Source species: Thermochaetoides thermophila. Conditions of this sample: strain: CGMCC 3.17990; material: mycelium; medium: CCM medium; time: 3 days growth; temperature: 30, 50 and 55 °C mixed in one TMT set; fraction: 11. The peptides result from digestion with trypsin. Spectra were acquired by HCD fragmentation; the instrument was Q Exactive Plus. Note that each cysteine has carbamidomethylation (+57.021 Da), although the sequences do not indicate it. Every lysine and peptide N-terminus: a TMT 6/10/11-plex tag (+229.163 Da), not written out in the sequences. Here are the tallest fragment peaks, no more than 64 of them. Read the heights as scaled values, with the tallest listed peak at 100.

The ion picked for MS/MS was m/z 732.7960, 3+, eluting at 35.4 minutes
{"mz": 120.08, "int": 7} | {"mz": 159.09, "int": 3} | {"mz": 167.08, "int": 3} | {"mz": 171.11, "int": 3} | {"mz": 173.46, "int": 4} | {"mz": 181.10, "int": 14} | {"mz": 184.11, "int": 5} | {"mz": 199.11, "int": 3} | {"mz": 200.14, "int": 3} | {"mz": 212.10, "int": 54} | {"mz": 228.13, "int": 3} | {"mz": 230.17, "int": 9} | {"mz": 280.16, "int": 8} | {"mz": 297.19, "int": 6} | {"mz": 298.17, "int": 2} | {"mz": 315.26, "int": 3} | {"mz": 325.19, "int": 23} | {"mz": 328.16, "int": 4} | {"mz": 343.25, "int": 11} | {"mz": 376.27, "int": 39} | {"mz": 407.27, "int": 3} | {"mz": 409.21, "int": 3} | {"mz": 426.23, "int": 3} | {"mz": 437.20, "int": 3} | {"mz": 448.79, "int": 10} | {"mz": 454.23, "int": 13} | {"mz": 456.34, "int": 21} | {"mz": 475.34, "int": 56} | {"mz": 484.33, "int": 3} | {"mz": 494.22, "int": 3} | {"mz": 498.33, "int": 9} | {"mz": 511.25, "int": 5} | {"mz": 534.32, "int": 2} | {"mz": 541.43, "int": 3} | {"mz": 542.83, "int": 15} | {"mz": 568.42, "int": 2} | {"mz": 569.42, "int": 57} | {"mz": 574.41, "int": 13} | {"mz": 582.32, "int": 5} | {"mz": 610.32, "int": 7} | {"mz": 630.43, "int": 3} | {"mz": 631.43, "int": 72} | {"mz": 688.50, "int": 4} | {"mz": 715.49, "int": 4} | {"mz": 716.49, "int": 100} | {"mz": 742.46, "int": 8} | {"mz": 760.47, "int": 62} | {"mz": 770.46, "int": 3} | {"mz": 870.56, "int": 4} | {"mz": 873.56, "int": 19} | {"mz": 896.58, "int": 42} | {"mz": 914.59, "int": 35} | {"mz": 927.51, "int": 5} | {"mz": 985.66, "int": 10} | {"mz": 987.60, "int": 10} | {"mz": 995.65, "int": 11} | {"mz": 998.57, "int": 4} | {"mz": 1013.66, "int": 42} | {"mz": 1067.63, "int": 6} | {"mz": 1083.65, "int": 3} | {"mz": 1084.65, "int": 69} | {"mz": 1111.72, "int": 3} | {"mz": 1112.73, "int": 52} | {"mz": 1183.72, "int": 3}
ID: ILIFPTVVPNIEGVVK - 99%
Monoisotopic mass: 2195.3699 Da
Share of listed intensity explained: 91%
Bonds covered: 14 of 15
Stretches of unproven order: P5-T6
Matched peaks: 120.08 immonium F; 171.11 PT-CO internal; 181.10 PT-H2O internal; 184.11 PN-CO internal; 199.11 PT internal; 200.14 NI-CO internal; 212.10 PN internal; 228.13 NI internal; 230.17 whole tag; 280.16 PTV-H2O internal; 298.17 PTV internal; 315.26 a1; 325.19 PNI internal; 343.25 b1; 376.27 y1; 454.23 PNIE internal; 456.34 b2; 475.34 y2; 511.25 PNIEG internal; 534.32 y8-NH3++; 541.43 a3; 542.83 y8++; 569.42 b3; 574.41 y3; 610.32 PNIEGV internal; 631.43 y4; 688.50 a4; 716.49 b4; 742.46 y5-H2O; 760.47 y5; 873.56 y6; 896.58 b6-H2O; 914.59 b6; 985.66 a7; 987.60 y7; 995.65 b7-H2O; 1013.66 b7; 1067.63 y8-NH3; 1084.65 y8; 1112.73 b8; 1183.72 y9